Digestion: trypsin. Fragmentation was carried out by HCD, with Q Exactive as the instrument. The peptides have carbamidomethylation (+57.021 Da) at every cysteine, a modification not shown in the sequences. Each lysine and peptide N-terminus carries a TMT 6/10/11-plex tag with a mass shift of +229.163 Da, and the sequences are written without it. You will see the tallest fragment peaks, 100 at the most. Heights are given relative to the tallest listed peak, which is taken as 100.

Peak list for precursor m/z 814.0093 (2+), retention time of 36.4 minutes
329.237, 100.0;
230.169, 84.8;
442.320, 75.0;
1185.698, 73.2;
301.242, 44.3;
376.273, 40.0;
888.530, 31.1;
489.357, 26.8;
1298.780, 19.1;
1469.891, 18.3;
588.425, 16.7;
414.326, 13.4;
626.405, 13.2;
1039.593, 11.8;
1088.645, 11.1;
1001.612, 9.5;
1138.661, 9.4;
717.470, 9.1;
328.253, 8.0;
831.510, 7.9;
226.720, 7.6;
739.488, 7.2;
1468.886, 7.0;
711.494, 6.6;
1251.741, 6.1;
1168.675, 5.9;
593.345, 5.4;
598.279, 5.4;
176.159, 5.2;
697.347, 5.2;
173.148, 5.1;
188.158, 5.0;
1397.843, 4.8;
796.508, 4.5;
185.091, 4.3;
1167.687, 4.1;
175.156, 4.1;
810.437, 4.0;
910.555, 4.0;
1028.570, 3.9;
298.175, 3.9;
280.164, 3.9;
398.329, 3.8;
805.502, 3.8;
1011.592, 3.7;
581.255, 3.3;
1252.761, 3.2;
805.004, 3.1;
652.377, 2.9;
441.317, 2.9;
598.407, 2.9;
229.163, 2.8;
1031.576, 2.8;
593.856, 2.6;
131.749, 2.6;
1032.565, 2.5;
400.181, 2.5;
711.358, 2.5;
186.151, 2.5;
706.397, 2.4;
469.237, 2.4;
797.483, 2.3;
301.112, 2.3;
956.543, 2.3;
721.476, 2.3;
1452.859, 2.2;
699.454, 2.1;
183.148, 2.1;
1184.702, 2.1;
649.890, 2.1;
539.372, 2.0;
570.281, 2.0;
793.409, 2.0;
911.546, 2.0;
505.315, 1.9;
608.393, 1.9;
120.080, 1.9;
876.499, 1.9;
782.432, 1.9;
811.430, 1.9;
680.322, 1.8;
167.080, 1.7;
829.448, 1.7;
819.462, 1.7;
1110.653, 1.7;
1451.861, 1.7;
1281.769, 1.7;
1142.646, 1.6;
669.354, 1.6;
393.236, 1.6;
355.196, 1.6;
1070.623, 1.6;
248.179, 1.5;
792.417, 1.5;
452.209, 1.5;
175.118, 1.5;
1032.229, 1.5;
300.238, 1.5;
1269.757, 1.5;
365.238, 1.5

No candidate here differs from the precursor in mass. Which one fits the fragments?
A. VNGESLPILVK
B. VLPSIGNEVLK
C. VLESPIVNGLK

Answer: B
Per candidate, the matched b and y ions number 9 for A, 21 for B and 10 for C.

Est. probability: 0.99
Labelled peaks: y1 = 376.27; y2 = 489.36; y3 = 588.43; y4 = 717.47; y5 = 831.51; y6 = 888.53; y7 = 1001.61; y8 = 1088.65; y9 = 1185.70; y10 = 1298.78; y10²⁺ = 649.89; b1 = 329.24; b2 = 442.32; b3 = 539.37; b4 = 626.41; b5 = 739.49; b6 = 796.51; b7 = 910.56; b8 = 1039.59; b9 = 1138.66; b10 = 1251.74; y4-H2O = 699.45; y9-H2O = 1167.69; y9-NH3 = 1168.68; b4-H2O = 608.39; b5-H2O = 721.48; a1 = 301.24; a2 = 414.33; a4 = 598.41; a5 = 711.49; a8 = 1011.59; a9 = 1110.65; prec-H2O²⁺ = 805.00; prec-NH3²⁺ = 805.50; PS-H2O internal = 167.08; PS internal = 185.09; LPS-H2O internal = 280.16; LPS internal = 298.18; GNE internal = 301.11; PSIG internal = 355.20; GNEV internal = 400.18; PSIGN internal = 469.24; PSIGNE internal = 598.28; intact tag = 230.17; b7 isotope = 911.55; b10 isotope = 1252.76